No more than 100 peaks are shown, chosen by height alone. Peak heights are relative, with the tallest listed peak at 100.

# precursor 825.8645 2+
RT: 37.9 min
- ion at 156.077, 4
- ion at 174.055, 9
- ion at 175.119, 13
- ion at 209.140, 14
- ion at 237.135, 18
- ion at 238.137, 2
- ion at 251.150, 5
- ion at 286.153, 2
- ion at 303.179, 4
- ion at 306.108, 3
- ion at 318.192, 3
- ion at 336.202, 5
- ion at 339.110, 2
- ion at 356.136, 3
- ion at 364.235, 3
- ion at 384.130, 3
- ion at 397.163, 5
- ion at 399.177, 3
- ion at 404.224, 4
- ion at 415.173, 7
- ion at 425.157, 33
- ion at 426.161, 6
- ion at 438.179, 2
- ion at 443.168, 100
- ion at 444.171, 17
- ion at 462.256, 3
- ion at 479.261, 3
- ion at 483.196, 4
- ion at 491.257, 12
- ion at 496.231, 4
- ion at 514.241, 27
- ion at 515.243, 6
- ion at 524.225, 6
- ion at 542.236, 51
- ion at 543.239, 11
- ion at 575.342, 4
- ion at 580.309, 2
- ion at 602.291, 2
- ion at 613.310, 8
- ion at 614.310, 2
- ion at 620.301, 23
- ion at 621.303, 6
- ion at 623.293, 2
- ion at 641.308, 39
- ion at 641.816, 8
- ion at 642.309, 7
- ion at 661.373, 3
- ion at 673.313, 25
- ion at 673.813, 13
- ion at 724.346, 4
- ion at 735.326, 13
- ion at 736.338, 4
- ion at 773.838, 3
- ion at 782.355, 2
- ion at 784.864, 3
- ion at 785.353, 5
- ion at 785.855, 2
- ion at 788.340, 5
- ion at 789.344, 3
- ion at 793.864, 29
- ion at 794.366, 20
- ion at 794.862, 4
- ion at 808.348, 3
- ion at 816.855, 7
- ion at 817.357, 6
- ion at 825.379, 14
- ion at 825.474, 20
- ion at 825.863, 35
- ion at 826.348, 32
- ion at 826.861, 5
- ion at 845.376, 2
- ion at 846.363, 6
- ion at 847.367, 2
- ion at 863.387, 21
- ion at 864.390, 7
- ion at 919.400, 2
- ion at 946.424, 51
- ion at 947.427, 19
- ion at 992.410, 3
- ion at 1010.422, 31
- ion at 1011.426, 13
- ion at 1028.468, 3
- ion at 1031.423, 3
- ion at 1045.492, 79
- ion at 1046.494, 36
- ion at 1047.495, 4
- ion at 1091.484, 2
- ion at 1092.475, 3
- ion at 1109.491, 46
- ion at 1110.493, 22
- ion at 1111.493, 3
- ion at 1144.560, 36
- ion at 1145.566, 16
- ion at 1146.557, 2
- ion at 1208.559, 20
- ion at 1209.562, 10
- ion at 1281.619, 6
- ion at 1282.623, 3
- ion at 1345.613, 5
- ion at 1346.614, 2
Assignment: SW(diox)HVVM(ox)QDESTQR (confidence 90%)
Elemental formula: C67H103N21O26S | Precursor error: +2.5 ppm | Intensity explained: 86% | Cleavages seen: 11 of 12 | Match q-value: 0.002
Peak identities:
175.119	y1+
303.179	y2+
404.224	y3+
491.257	y4+
620.301	y5+
735.326	y6+
863.387	y7+
1010.422	y8+
1109.491	y9+
1208.559	y10+
1345.613	y11+
673.313	y11++
306.108	b2+
443.168	b3+
542.236	b4+
641.308	b5+
788.340	b6+
1031.423	b8+
286.153	y2-NH3+
602.291	y5-H2O+
845.376	y7-H2O+
846.363	y7-NH3+
946.424	y8-CH4SO+
992.410	y8-H2O+
1045.492	y9-CH4SO+
1091.484	y9-H2O+
1144.560	y10-CH4SO+
1281.619	y11-CH4SO+
773.838	y12-NH3++
425.157	b3-H2O+
524.225	b4-H2O+
623.293	b5-H2O+
724.346	b6-CH4SO+
415.173	a3+
514.241	a4+
613.310	a5+
793.864	parent-CH4SO++
816.855	parent-H2O++
825.863	parent++
209.140	int HV-CO
237.135	int HV
336.202	int HVV
356.136	int W(diox)H
238.137	int HV M+1
426.161	b3-H2O+ M+1
444.171	b3+ M+1
515.243	a4+ M+1
543.239	b4+ M+1
614.310	a5+ M+1
621.303	y5+ M+1
642.309	b5+ M+1
673.813	y11++ M+1
789.344	b6+ M+1
794.366	parent-CH4SO++ M+1
794.862	parent-CH4SO++ M+2
817.357	parent-H2O++ M+1
847.367	y7-NH3+ M+1
864.390	y7+ M+1
947.427	y8-CH4SO+ M+1
1011.426	y8+ M+1
1046.494	y9-CH4SO+ M+1
1047.495	y9-CH4SO+ M+2
1110.493	y9+ M+1
1111.493	y9+ M+2
1145.566	y10-CH4SO+ M+1
1209.562	y10+ M+1
1282.623	y11-CH4SO+ M+1
1346.614	y11+ M+1

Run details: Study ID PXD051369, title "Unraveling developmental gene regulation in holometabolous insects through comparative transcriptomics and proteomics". Origin (species): Bombyx mori. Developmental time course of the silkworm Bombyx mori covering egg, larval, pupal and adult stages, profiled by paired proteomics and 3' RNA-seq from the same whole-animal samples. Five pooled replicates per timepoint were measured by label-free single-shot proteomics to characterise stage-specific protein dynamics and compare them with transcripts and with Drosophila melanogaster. Conditions of this sample: material: whole animal; time: egg, freshly laid (white); stage: egg. Enzymatic digestion was performed using trypsin. The peptide ions were fragmented by HCD; the mass spectrometer was Orbitrap Exploris 480.